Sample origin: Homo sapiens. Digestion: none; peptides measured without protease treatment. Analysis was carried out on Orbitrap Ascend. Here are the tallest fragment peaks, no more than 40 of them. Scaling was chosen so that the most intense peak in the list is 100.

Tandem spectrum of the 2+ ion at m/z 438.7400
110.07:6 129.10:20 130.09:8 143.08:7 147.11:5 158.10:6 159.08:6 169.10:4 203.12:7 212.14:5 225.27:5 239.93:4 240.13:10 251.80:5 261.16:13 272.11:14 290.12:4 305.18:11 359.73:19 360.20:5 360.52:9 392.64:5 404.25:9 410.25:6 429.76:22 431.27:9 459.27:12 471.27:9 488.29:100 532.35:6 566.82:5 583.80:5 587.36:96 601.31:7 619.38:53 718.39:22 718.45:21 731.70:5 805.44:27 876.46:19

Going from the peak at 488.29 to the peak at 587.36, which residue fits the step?
Delta = 99.07; match: valine (V) (residue mass 99.07).

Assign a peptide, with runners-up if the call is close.
ASMVGGRAK (0.99)

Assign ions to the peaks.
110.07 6 none
129.10 20 y1-H2O
130.09 8 y1-NH3
143.08 7 none
147.11 5 y1
158.10 6 none
159.08 6 b2
169.10 4 none
203.12 7 none
212.14 5 none
225.27 5 none
239.93 4 none
240.13 10 none
251.80 5 none
261.16 13 none
272.11 14 b3-H2O
290.12 4 b3
305.18 11 none
359.73 19 none
360.20 5 none
360.52 9 none
392.64 5 none
404.25 9 none
410.25 6 none
429.76 22 none
431.27 9 y4
459.27 12 none
471.27 9 y5-NH3
488.29 100 y5
532.35 6 none
566.82 5 none
583.80 5 none
587.36 96 y6
601.31 7 none
619.38 53 none
718.39 22 none
718.45 21 none
731.70 5 none
805.44 27 y8
876.46 19 none

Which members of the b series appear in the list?
b2 and b3.

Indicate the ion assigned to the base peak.
Peak at m/z 488.29, assigned y5: the last 5 residues (GGRAK), charge 1+.

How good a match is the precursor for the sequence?
The calculated m/z equals 438.7396; accordingly, the error equals +0.8 ppm.

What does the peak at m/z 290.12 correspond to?
m/z 290.12: b3, the first 3 residues (ASM), charge 1+.